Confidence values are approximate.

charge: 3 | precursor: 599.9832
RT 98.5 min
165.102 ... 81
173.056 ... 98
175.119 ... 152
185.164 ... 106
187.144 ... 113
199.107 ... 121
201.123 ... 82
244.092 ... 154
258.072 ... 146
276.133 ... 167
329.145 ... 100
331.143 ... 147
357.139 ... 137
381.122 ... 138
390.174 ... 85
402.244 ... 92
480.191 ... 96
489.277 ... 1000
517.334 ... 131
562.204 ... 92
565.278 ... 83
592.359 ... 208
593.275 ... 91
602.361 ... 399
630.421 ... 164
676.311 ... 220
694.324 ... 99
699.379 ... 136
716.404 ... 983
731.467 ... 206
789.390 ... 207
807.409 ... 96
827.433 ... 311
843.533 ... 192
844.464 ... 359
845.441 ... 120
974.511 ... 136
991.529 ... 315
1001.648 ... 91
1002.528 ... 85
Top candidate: IGC[Carbamidomethyl]YVTIFQNISNLR
Estimated confidence: confident, 99%
Formula: C80H128N22O23S
Calculated mass: 1796.9243 Da
Precursor error: +1.9 ppm
Explained intensity: 70%
From protein: Bridging integrator 2 (BIN2, Q9UBW5)
Protein positions: 203-217
Species: Homo sapiens
Precursor neutral mass: 1796.928 Da
Residues the ladder does not order: I1-C3, Y4-V5, N13-L14
Fragment matches:
165.102 ... 81 unknown
173.056 ... 98 unknown
175.119 ... 152 y1
185.164 ... 106 unknown
187.144 ... 113 unknown
199.107 ... 121 unknown
201.123 ... 82 internal VT
244.092 ... 154 unknown
258.072 ... 146 unknown
276.133 ... 167 internal FQ
329.145 ... 100 unknown
331.143 ... 147 b3
357.139 ... 137 unknown
381.122 ... 138 internal GC[Carbamidomethyl]Y
390.174 ... 85 internal FQN
402.244 ... 92 y3
480.191 ... 96 internal GC[Carbamidomethyl]YV
489.277 ... 1000 y4
517.334 ... 131 unknown
562.204 ... 92 unknown
565.278 ... 83 a5
592.359 ... 208 unknown
593.275 ... 91 b5
602.361 ... 399 y5
630.421 ... 164 unknown
676.311 ... 220 b6-18
694.324 ... 99 b6
699.379 ... 136 y6-17
716.404 ... 983 y6
731.467 ... 206 unknown
789.390 ... 207 b7-18
807.409 ... 96 b7
827.433 ... 311 y7-17
843.533 ... 192 unknown
844.464 ... 359 y7
845.441 ... 120 unknown
974.511 ... 136 y8-17
991.529 ... 315 y8
1001.648 ... 91 unknown
1002.528 ... 85 unknown

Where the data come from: The sample was taken from Homo sapiens. Sample conditions: strain: NB4; material: cells; medium: RPMI-1640; method: label-free nanoLC-MS/MS, Q Exactive, Top10 HCD. Proteins were proteolysed with trypsin. Fragmentation used: HCD.